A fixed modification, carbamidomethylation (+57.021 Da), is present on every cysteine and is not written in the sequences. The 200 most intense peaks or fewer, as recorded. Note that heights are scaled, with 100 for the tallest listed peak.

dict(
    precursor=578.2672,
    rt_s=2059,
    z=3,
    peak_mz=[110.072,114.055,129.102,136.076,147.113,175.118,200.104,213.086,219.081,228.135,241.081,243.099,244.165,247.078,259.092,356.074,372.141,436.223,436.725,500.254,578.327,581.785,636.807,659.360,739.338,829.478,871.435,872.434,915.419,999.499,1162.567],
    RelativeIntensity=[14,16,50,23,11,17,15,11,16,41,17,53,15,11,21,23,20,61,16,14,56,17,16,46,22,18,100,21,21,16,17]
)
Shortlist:
  (ac)-AEEAQYGAPDAGNNKR | confident
Mods: acetylation on the N-terminus | Calculated monoisotopic mass: 1731.7812 Da | Precursor error: -0.8 ppm | Intensity explained: 63% | Bond coverage: 8 of 15 | Species: Solanum lycopersicum | Order taken from the database: A4-Q5, G7-A8, P9-D10, A11-K15
Annotation: {"114.055": "b1", "136.076": "imm(Y)", "175.118": "y1", "200.104": "int. AQ", "213.086": "int. PD", "241.081": "int. EE-H2O", "243.099": "b2", "259.092": "int. EE", "372.141": "b3", "436.223": "y8^2", "436.725": "y8^2 iso1", "500.254": "y10^2", "581.785": "y11^2", "636.807": "y12-H2O^2", "659.360": "y6", "871.435": "y8", "872.434": "y8 iso1", "999.499": "y10", "1162.567": "y11"}

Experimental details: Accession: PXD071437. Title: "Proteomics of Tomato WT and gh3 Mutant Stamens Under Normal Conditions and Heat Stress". The sample material stems from Solanum lycopersicum. Conditions of this sample: strain: Micro-Tom; material: stamens from 10 mm floral buds. The peptides result from digestion with trypsin. Analysis was carried out on Q Exactive.